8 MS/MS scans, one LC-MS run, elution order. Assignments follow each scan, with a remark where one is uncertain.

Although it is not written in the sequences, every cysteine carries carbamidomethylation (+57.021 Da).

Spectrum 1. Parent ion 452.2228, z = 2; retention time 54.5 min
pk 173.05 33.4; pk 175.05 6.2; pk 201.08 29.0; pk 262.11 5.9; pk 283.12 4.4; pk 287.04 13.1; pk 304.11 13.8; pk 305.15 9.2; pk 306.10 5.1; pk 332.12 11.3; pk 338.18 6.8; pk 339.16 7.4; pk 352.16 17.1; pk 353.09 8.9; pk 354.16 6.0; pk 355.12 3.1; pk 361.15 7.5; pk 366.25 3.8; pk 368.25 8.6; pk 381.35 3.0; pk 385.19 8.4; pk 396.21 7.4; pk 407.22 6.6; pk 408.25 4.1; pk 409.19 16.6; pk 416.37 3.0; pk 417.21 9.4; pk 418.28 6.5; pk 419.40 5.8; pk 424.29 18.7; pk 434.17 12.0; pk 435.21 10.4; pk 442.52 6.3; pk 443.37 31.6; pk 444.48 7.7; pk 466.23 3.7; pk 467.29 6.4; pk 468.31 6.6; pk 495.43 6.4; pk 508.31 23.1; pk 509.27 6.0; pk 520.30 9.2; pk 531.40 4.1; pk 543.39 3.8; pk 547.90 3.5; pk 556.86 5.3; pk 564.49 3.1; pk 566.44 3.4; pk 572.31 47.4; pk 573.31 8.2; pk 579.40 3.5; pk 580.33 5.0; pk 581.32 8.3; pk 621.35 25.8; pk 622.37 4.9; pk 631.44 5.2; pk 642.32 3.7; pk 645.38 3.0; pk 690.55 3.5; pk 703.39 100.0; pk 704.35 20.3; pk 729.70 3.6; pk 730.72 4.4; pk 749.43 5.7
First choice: SLMYAYR
Estimated probability: 0.95
PTMs: none
Ion assignments:
ion	m/z
y5	703.39
y4	572.31
a2	173.05
p-H2O²⁺	443.37
b2	201.08
y5 M+1	704.35
y5²⁺	352.16
y3	409.19
a3	304.11
b3	332.12
y4 M+1	573.31
y2	338.18
y1	175.05

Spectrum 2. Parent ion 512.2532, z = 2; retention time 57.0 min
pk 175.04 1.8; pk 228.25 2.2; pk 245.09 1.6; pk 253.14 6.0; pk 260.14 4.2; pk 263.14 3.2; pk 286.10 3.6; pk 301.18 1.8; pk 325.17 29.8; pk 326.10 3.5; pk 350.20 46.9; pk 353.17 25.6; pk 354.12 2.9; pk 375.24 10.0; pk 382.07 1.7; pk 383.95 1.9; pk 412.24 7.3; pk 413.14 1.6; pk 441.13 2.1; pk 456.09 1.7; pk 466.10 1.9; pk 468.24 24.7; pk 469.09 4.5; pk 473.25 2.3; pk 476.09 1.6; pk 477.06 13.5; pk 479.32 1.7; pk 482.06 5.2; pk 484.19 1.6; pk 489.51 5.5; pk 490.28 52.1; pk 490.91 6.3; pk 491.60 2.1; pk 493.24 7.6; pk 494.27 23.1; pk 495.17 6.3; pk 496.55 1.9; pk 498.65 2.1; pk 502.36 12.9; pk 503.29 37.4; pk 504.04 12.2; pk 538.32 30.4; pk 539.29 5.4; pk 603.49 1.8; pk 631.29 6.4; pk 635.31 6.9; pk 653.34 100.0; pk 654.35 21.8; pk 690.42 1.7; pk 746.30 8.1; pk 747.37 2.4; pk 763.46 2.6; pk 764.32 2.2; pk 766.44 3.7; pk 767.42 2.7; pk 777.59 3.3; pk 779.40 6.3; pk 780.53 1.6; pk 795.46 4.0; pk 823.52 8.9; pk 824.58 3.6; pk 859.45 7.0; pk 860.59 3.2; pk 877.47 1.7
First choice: EAGLDYDLK
Estimated probability: 0.99
PTMs: none
Ion assignments:
ion	m/z
y5	653.34
p-H2O²⁺	503.29
y4	538.32
b4-H2O	353.17
b5-H2O	468.24
y5 M+1	654.35
y3	375.24
y7	823.52
b7-H2O	746.30
y7²⁺	412.24
b8-H2O	859.45
y5-H2O	635.31
b6-H2O	631.29
y4 M+1	539.29
b5-H2O M+1	469.09
y2	260.14
y6	766.44
y7 M+1	824.58
b8-H2O M+1	860.59
b4-H2O M+1	354.12
b7-H2O M+1	747.37

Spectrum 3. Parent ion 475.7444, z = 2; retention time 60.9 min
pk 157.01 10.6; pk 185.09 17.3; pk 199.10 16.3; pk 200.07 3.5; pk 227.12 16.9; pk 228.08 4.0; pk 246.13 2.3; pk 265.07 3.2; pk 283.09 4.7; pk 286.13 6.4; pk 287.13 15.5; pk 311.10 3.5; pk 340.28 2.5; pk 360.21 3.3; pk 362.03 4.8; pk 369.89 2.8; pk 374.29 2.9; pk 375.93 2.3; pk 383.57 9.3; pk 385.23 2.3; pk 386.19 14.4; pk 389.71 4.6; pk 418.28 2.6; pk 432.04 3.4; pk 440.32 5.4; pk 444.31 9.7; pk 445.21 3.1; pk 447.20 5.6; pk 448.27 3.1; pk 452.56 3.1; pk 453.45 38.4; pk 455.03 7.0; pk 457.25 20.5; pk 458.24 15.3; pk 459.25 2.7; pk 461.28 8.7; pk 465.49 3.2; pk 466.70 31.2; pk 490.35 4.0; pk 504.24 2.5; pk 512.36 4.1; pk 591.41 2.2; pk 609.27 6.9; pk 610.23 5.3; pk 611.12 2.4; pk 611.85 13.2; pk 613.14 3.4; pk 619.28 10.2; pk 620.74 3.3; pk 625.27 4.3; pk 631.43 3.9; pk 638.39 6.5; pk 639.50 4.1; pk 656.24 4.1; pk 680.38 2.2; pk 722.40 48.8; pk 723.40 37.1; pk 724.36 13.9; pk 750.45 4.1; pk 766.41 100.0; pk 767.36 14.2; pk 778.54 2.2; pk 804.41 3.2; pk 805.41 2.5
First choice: ALFDEEVK
Estimated probability: 0.85
PTMs: none
Ion assignments:
ion	m/z
y6	766.41
p-H2O²⁺	466.70
b2	185.09
y6 M+1	767.36
a2	157.01
y5	619.28
y6²⁺	383.57
b4	447.20
b7	804.41
y4	504.24
y2	246.13

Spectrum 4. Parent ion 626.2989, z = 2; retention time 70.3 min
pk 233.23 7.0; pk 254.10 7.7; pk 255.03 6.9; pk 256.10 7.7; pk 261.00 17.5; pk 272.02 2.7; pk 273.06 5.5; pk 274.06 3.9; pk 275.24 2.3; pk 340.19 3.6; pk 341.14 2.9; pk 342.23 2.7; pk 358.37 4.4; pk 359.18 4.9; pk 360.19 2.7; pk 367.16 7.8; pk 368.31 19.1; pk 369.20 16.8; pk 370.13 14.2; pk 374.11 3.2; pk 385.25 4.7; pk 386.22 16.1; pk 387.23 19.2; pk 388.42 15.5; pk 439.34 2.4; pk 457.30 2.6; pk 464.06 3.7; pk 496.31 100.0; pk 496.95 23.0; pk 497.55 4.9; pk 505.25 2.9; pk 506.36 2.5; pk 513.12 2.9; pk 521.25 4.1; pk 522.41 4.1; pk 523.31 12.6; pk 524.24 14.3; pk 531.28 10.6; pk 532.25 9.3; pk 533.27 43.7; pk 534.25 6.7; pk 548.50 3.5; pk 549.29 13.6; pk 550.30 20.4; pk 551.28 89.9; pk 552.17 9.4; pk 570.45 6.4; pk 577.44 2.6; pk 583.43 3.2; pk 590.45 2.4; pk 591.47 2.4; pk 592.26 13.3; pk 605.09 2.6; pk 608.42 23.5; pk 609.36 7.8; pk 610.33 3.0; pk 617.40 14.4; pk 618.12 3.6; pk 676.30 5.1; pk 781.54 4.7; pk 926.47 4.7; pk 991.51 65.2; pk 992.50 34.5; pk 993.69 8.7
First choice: MEPLNDLYEK
Estimated probability: 0.40
Ion assignments:
ion	m/z
y8²⁺	496.31
y8	991.51
y8 M+1	992.50
b2	261.00
p-H2O²⁺	617.40
b3-H2O	340.19

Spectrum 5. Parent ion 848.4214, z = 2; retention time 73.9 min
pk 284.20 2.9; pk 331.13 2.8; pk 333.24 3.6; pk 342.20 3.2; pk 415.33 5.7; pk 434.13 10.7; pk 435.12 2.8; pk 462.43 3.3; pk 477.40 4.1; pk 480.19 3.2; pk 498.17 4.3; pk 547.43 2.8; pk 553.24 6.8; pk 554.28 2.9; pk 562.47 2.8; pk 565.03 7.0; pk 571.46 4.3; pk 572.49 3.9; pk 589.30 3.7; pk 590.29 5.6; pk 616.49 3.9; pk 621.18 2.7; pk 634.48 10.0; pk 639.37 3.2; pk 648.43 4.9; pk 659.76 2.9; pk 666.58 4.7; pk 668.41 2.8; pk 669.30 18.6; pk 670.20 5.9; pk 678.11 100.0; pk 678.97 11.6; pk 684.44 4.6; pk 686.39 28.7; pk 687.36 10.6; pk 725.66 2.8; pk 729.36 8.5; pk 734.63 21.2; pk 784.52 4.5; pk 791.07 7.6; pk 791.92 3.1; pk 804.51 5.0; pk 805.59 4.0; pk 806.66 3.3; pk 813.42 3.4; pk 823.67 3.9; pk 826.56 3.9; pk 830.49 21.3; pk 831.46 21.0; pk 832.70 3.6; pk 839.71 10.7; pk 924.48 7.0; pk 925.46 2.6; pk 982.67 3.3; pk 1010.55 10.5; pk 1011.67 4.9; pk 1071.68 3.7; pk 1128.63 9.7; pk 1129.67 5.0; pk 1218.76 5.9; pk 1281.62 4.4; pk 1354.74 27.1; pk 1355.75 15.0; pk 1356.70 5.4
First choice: DLLPEGFTHPSSPNGK
Estimated probability: 0.99
PTMs: none
Ion assignments:
ion	m/z
y13²⁺	678.11
y7	686.39
y13	1354.74
y14²⁺	734.63
y13 M+1	1355.75
p-H2O²⁺	839.71
y7 M+1	687.36
b9	1010.55
y11	1128.63
y15²⁺	791.07
y9	924.48
y11²⁺	565.03
y4	415.33
y11 M+1	1129.67
b9 M+1	1011.67
b12	1281.62
y10	1071.68
y6	589.30
b3	342.20
y7-H2O	668.41
y9 M+1	925.46

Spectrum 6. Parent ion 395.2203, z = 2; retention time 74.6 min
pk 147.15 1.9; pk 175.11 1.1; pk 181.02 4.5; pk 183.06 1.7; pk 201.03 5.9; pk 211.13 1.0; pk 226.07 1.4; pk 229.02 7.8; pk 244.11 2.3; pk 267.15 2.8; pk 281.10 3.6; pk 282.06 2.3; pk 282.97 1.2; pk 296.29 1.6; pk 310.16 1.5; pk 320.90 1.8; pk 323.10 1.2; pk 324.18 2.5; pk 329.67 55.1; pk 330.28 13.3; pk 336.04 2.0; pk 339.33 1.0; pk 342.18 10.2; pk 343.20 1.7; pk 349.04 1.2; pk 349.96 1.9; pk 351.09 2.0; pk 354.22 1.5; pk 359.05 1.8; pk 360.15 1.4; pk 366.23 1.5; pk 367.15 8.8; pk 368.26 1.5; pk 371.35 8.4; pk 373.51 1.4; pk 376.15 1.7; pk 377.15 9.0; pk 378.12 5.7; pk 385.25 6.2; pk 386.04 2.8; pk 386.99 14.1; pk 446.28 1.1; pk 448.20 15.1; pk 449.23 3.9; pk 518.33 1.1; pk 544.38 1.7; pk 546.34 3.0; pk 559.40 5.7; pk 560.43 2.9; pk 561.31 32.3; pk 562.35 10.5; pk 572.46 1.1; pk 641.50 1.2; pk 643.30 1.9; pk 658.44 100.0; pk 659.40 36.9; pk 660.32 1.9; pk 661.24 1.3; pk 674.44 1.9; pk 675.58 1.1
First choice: not identified

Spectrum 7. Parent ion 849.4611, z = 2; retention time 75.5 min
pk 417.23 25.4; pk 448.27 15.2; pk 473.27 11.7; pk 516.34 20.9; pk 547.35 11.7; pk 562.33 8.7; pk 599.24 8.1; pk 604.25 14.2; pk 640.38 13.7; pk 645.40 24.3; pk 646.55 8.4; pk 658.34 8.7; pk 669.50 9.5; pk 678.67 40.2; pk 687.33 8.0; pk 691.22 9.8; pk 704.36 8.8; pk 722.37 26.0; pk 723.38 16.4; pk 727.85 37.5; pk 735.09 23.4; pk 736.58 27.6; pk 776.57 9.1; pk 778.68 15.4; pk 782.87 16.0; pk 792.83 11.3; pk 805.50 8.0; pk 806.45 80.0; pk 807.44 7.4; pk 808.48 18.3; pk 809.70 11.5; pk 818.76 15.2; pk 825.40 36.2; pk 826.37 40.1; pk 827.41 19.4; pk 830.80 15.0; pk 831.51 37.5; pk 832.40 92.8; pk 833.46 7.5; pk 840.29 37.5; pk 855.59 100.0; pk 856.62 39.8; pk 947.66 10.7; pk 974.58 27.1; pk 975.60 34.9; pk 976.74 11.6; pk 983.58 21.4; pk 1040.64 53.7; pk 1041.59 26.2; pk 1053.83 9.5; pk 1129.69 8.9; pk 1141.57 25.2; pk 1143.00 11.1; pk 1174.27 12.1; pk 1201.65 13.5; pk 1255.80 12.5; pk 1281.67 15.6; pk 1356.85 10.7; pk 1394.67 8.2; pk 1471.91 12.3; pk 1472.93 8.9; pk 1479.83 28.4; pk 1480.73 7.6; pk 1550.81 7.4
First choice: ILSENTGQPIEVIER
Estimated probability: 0.99
PTMs: none
Ion assignments:
ion	m/z
y7	855.59
y9	1040.64
y7 M+1	856.62
p-H2O²⁺	840.29
b8-H2O	825.40
y13²⁺	736.58
y9 M+1	1041.59
y3	417.23
y10	1141.57
y5	645.40
y8	983.58
y4	516.34
b12	1281.67
b6-H2O	640.38
y11	1255.80
y13	1471.91
y13 M+1	1472.93
b6	658.34
y5 M+1	646.55
b13	1394.67
a7	687.33

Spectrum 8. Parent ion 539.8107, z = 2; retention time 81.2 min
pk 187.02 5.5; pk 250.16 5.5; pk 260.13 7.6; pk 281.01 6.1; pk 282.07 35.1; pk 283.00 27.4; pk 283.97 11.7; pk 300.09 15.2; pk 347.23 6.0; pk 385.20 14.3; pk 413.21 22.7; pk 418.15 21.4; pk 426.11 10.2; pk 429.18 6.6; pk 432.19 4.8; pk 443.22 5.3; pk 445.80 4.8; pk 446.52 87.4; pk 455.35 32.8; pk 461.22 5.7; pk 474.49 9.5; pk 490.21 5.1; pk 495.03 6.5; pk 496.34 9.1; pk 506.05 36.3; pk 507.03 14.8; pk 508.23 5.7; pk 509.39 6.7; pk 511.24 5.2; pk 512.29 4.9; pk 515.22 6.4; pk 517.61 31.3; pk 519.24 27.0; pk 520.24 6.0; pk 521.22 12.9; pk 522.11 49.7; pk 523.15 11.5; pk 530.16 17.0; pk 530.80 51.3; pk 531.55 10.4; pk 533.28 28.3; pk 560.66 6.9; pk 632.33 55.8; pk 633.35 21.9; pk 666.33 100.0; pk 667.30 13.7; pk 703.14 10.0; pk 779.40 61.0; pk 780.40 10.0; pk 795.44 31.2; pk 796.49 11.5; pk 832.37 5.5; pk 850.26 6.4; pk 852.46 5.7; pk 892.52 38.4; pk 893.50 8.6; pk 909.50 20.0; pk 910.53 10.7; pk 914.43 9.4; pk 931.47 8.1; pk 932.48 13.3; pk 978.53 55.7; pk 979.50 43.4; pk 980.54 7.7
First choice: VSILFSEGVK
Estimated probability: 0.98
PTMs: none
Ion assignments:
ion	m/z
y6	666.33
y7	779.40
p-H2O²⁺	530.80
y9	979.50
y8	892.52
b3-H2O	282.07
y5	519.24
b4	413.21
b3	300.09
a4	385.20
y6 M+1	667.30
b9	932.48
y7 M+1	780.40
b9-H2O	914.43
y8 M+1	893.50
y9 M+1	980.54
y5²⁺	260.13
y5 M+1	520.24
b2	187.02
y9²⁺	490.21
y4	432.19

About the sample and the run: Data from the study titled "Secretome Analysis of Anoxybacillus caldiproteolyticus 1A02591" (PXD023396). The sample was prepared from Thermaerobacillus caldiproteolyticus. Sample conditions: strain: 1A02591; material: culture supernatant (secretome); medium: casein medium (0.3% casein, 0.2% yeast extract, artificial seawater, pH 7.5); time: 12 h growth at 55°C; extract: TCA/acetone precipitated proteins, trypsin digest; genome: JAEILW000000000. Digestion of the proteins employed trypsin. Spectra were acquired by CID fragmentation; the instrument was LTQ Orbitrap Elite. MS2 resolution: low (0.5 m/z tolerance).